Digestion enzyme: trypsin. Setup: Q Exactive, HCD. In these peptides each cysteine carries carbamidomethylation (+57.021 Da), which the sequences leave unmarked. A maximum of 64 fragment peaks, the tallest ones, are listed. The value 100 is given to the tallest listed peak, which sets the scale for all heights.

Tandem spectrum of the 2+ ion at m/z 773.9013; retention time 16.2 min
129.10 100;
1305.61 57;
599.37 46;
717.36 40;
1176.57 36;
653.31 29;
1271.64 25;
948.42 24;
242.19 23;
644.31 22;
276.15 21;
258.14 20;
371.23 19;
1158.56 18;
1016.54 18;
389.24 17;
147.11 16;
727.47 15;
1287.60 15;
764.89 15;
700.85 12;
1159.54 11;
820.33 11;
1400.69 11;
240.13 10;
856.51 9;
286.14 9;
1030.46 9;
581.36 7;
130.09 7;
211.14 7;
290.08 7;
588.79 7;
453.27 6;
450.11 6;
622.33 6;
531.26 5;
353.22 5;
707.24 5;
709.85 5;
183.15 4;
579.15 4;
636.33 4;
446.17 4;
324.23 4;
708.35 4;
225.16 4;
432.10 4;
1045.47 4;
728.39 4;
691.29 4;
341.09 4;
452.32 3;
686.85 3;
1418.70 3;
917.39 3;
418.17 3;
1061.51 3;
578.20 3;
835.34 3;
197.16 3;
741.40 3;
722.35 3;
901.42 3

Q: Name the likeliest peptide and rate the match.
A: LKECCEKPLLEK 99%

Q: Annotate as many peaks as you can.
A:
ion	m/z
y1-H2O	129.10
y10	1305.61
y5	599.37
y11^2+	717.36
y9	1176.57
y10^2+	653.31
b10	1271.64
b7	948.42
b2	242.19
y10-H2O^2+	644.31
y2	276.15
y2-H2O	258.14
b3	371.23
b9	1158.56
y8	1016.54
y3	389.24
y1	147.11
y6	727.47
y10-H2O	1287.60
precursor-H2O^2+	764.89
b11^2+	700.85
y9-NH3	1159.54
b6	820.33
b11	1400.69
y7	856.51
y5-H2O	581.36
y1-NH3	130.09
int. PL	211.14
int. EC	290.08
y9^2+	588.79
int. PLLE	453.27
int. ECC	450.11
b4	531.26
b3-H2O	353.22
int. PL-CO	183.15
int. ECCE	579.15
b10^2+	636.33
int. PLL	324.23
y11-H2O^2+	708.35
b2-NH3	225.16
int. ECC-H2O	432.10
b8	1045.47
b5	691.29
int. KPLL	452.32
int. KEC	418.17
int. KECC	578.20

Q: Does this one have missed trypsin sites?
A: 1 missed, following K2.

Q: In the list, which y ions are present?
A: y1, y2, y3, y5, y6, y7, y8, y9, y10 and y11.